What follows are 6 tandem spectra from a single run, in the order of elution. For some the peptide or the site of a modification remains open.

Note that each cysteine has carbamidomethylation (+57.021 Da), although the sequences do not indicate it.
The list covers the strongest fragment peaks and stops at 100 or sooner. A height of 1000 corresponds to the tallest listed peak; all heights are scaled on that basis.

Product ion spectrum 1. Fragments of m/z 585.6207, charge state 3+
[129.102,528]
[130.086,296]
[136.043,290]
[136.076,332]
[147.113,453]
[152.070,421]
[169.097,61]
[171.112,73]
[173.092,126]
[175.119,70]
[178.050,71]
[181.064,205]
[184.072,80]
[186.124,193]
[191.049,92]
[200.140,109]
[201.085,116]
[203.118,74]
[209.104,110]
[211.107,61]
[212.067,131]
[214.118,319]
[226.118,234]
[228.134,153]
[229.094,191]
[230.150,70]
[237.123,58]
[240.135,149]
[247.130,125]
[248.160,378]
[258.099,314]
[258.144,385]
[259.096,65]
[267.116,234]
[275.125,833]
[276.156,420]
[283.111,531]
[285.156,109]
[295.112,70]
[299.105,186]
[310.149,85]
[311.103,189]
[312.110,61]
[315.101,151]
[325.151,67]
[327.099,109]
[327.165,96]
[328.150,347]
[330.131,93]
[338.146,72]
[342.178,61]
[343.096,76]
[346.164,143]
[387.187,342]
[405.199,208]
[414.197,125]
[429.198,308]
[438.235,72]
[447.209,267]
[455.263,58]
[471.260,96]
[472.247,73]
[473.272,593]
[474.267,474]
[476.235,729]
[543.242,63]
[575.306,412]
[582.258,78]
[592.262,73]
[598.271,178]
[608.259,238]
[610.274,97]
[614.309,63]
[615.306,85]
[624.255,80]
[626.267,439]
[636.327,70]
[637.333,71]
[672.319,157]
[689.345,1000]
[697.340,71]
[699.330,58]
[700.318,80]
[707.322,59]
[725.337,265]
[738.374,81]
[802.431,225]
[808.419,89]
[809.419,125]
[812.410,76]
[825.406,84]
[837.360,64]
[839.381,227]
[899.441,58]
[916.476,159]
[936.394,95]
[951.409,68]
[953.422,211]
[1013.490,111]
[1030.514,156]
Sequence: no peptide assigned

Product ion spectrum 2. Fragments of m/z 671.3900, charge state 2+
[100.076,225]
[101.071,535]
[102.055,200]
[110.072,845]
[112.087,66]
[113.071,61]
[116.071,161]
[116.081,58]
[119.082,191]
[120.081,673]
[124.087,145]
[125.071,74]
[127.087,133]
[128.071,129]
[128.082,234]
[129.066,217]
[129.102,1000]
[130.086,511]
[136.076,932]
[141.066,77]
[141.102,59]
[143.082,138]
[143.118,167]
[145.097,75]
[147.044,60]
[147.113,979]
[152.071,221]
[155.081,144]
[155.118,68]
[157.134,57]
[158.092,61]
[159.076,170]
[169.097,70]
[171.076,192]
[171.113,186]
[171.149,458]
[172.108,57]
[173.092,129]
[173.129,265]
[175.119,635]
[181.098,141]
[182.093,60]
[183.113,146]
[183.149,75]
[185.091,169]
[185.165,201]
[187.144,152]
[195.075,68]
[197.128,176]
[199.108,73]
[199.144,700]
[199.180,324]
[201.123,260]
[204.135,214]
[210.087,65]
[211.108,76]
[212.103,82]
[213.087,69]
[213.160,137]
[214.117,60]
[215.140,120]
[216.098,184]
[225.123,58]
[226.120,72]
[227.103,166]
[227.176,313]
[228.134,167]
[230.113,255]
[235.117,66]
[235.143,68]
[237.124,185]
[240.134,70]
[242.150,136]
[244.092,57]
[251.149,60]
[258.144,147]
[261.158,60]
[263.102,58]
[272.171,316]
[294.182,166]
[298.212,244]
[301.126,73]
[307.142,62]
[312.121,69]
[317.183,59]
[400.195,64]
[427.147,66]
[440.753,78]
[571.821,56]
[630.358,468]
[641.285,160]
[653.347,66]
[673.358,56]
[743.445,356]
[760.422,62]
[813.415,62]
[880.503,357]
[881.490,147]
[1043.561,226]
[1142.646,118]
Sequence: VVVYHLGVLGER as its M+1 isotope
How sure: confident
Calculated monoisotopic mass: 1339.7612 Da | Species: Taeniopygia guttata | Residues whose order the peaks leave open: G7-E11
Fragment matches: 102.055 (imm. E), 110.072 (imm. H), 112.087 (imm. R-NH3), 136.076 (imm. Y), 158.092 (y(1)-NH3), 171.149 (a(2)), 175.119 (y(1)), 199.144 (b(2)), 298.212 (b(3)), 440.753 (y(8) 2+), 571.821 (y(10) 2+), 630.358 (y(6)), 743.445 (y(7)), 880.503 (y(8)), 1043.561 (y(9)), 1142.646 (y(10))

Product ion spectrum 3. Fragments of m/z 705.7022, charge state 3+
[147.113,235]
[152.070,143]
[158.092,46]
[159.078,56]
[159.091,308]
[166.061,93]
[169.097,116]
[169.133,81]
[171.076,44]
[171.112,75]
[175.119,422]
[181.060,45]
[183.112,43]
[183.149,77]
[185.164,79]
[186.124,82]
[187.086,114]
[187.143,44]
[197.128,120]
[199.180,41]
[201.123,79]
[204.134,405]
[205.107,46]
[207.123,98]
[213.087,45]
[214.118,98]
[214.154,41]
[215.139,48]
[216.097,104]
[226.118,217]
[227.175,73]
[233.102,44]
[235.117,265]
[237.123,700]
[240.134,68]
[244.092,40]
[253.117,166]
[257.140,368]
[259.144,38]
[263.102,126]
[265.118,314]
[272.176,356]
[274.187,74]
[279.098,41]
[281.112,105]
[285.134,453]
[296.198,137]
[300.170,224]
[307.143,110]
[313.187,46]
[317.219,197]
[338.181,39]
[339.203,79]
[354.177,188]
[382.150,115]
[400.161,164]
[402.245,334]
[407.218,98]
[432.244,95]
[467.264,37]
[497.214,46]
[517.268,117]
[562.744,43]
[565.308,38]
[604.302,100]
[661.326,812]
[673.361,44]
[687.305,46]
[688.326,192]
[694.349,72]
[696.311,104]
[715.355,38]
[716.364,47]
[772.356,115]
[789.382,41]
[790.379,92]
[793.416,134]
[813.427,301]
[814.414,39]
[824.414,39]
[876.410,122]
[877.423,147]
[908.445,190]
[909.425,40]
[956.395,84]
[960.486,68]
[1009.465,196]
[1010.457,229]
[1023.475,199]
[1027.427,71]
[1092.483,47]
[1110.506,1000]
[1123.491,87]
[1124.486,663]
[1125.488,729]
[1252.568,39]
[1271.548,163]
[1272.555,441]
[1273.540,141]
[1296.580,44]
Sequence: LPQQPVVVKPAGGFCDICK as its M+2 isotope
How sure: possible
Fragment matches: 147.113 (y(1)), 183.149 (a(2)), 307.143 (y(2)), 339.203 (b(3)), 467.264 (b(4)), 562.744 (y(10) 2+), 956.395 (y(8)), 1027.427 (y(9)), 1124.486 (y(10)), 1125.488 (y(10) 13C), 1252.568 (y(11))

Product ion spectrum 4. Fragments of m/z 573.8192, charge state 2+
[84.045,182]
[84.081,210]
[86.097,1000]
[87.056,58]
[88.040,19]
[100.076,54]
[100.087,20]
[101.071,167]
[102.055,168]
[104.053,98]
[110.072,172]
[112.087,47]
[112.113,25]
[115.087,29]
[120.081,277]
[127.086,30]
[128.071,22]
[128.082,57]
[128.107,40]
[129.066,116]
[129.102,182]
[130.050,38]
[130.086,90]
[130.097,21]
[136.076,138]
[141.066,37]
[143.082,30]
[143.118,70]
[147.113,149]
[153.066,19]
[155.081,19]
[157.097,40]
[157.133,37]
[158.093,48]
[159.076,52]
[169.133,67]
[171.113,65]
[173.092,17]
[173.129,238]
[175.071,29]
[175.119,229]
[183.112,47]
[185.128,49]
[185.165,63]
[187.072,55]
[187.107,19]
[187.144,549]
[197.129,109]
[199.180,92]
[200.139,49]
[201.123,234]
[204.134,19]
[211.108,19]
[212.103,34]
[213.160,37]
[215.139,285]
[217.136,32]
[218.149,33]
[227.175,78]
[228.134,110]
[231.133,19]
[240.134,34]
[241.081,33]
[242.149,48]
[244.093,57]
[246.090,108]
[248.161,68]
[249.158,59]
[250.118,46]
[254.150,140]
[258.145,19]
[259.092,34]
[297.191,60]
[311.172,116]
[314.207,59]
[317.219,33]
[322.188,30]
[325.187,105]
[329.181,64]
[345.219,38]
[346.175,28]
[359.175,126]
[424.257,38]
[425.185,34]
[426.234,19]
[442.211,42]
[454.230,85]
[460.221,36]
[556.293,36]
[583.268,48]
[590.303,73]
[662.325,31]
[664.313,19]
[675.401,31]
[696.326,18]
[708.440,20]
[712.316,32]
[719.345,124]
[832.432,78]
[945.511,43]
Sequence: SLLLEGNPFR as its M+1 isotope
How sure: likely
Fragment matches: 84.045 (imm. E-H2O), 86.097 (imm. L/I), 87.056 (imm. N), 102.055 (imm. E), 112.087 (imm. R-NH3), 120.081 (imm. F), 158.093 (y(1)-NH3), 173.129 (a(2)), 175.119 (y(1)), 183.112 (b(2)-H2O), 201.123 (b(2)), 314.207 (b(3)), 322.188 (y(2)), 590.303 (y(5)), 719.345 (y(6)), 832.432 (y(7)), 945.511 (y(8))

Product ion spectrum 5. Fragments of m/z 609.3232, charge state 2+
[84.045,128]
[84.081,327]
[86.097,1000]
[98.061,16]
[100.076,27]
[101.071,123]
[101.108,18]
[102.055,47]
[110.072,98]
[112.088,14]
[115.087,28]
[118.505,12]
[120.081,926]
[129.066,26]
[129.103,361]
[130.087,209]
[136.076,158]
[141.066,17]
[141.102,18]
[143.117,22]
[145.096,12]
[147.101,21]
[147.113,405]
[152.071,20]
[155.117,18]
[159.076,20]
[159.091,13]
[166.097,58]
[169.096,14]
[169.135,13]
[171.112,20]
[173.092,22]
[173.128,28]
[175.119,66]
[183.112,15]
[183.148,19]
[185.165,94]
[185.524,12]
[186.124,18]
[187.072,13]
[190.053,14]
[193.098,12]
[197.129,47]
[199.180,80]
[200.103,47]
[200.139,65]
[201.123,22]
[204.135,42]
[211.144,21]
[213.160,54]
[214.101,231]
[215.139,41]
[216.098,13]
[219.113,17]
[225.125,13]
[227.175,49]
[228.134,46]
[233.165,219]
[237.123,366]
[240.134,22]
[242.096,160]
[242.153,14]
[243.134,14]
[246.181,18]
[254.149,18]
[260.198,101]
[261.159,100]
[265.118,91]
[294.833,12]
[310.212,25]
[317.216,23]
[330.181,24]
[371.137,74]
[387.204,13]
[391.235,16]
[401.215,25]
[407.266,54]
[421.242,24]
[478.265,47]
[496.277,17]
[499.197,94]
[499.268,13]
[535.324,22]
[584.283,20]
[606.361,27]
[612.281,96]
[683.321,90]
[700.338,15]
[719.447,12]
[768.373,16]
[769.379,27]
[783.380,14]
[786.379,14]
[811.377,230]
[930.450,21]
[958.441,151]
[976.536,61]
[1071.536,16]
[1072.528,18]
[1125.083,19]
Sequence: QME(-18.01)QIAQFLK
How sure: possible
Fragment matches: 84.045 (imm. Q-NH3), 84.081 (imm. K-NH3), 86.097 (imm. L/I), 101.071 (a(1)), 101.108 (imm. K), 120.081 (imm. F), 129.103 (y(1)-H2O), 130.087 (y(1)-NH3), 147.113 (y(1)), 200.103 (int AQ), 233.165 (int FL-CO), 242.096 (b(2)-H2O), 260.198 (y(2)), 261.159 (int FL), 371.137 (b(3)), 407.266 (y(3)), 499.197 (b(4)), 535.324 (y(4)), 584.283 (a(5)), 606.361 (y(5)), 612.281 (b(5)), 683.321 (b(6)), 719.447 (y(6)), 783.380 (a(7)), 811.377 (b(7)), 930.450 (a(8)), 958.441 (b(8)), 1071.536 (b(9))

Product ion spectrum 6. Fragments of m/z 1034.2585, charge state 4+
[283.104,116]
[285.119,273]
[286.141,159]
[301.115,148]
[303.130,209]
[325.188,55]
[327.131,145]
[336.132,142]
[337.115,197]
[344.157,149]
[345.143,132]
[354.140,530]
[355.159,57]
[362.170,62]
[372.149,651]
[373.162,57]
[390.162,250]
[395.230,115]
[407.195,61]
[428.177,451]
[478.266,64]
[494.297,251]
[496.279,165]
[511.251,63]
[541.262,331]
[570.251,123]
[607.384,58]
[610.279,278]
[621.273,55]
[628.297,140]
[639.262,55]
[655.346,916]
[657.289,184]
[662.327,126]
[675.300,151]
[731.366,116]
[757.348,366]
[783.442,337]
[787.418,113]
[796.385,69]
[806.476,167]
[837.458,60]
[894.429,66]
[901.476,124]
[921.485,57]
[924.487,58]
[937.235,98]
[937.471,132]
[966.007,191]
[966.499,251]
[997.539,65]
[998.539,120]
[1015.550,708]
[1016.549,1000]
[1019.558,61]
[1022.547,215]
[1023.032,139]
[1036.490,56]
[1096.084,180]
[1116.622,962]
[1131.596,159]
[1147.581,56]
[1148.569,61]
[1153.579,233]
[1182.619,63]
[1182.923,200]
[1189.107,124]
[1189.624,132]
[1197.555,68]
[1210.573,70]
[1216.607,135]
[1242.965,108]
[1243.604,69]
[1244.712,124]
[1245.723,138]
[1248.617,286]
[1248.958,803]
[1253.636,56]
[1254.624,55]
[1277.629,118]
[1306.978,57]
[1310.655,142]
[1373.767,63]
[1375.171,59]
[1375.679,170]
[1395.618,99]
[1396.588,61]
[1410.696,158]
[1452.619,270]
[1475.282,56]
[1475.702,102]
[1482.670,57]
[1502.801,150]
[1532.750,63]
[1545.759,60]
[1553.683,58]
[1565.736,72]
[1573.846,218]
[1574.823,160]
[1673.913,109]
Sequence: ASGSSPTSPINADKAENEDAFLEEVAEEKPHVKPYFTK as its M+1 isotope
How sure: probable
Calculated monoisotopic mass: 4131.9913 Da | Species: Taeniopygia guttata | Residues whose order the peaks leave open: A1-S4, P6-S8, P9-K14, E24-V25, H31-V32, P34-Y35, F36-K38
Fragment matches: 285.119 (b(4)-H2O), 286.141 (int SPT), 301.115 (int NAD), 303.130 (b(4)), 325.188 (int PIN), 362.170 (a(5)), 372.149 (b(5)-H2O), 390.162 (b(5)), 395.230 (y(3)), 496.279 (int PTSPI), 511.251 (int PINAD), 541.262 (y(4)-NH3), 570.251 (b(7)-H2O), 655.346 (y(5)), 657.289 (b(8)-H2O), 675.300 (b(8)), 783.442 (y(6)), 787.418 (y(13) 2+), 901.476 (y(15) 2+), 966.007 (y(16) 2+), 1019.558 (y(8)), 1022.547 (y(17) 2+), 1096.084 (y(18) 2+), 1116.622 (y(9)), 1131.596 (y(19) 2+), 1153.579 (y(30) 3+), 1189.107 (y(20) 2+), 1244.712 (y(10)), 1245.723 (y(10) 13C), 1248.617 (y(33) 3+), 1248.958 (y(33) 3+ 13C), 1253.636 (y(21) 2+), 1277.629 (y(34) 3+), 1310.655 (y(22) 2+), 1373.767 (y(11)), 1375.171 (y(23) 2+), 1375.679 (y(23) 2+ 13C), 1410.696 (y(24) 2+), 1502.801 (y(12)), 1573.846 (y(13))

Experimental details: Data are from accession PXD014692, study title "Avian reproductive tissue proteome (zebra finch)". The sample under study is from Taeniopygia guttata. Gonads dounced in RIPA buffer, 150 µg protein run on NuPAGE gel, 4 molecular-weight fractions per sample, in-gel trypsin digestion, StageTip desalting; EASY-nLC 1200 C18 215-min gradient, Q Exactive HF Top20 DDA, MaxQuant LFQ. Experimental condition: run type: fraction series; extract: RIPA buffer protein extract, SDS-PAGE in-gel tryptic digest. Enzyme used for proteolysis: trypsin. The fragmentation method was HCD.